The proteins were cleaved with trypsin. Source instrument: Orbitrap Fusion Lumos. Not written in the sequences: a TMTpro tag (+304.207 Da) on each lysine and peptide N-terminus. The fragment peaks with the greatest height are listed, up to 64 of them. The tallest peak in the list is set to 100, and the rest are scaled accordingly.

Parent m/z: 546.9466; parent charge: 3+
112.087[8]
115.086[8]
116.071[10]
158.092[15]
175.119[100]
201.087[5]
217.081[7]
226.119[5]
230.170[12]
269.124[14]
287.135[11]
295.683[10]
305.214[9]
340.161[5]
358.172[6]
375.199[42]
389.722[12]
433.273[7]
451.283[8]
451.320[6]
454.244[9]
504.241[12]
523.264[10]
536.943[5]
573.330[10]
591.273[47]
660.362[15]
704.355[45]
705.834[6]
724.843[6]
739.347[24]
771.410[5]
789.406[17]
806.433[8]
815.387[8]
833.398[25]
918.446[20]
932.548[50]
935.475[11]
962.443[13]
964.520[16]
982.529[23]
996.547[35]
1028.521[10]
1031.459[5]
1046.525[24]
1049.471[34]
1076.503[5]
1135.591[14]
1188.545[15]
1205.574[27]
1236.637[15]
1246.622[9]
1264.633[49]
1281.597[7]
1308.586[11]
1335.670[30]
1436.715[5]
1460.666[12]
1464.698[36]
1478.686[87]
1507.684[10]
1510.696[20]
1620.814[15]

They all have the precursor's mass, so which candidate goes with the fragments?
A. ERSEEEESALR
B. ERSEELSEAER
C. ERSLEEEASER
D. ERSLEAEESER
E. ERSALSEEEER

Choice B (ERSEELSEAER). Matched b and y ions stand at 10 for A, 15 for B, 8 for C, 7 for D and 7 for E.

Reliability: secure
Fragment matches:
mz,ion
112.087,imm. R-NH3
158.092,y1-NH3
175.119,y1
201.087,int EA
217.081,int SE
287.135,y2-NH3
295.683,b2²⁺
305.214,whole tag
358.172,y3-NH3
375.199,y3
504.241,y4
573.330,b2-NH3
591.273,y5
660.362,b3-NH3
704.355,y6
789.406,b4-NH3
806.433,b4
815.387,y7-H2O
833.398,y7
918.446,b5-NH3
935.475,b5
962.443,y8
1031.459,y9-H2O
1049.471,y9
1135.591,b7
1188.545,y10-NH3
1205.574,y10
1236.637,a8
1246.622,b8-H2O
1264.633,b8
1335.670,b9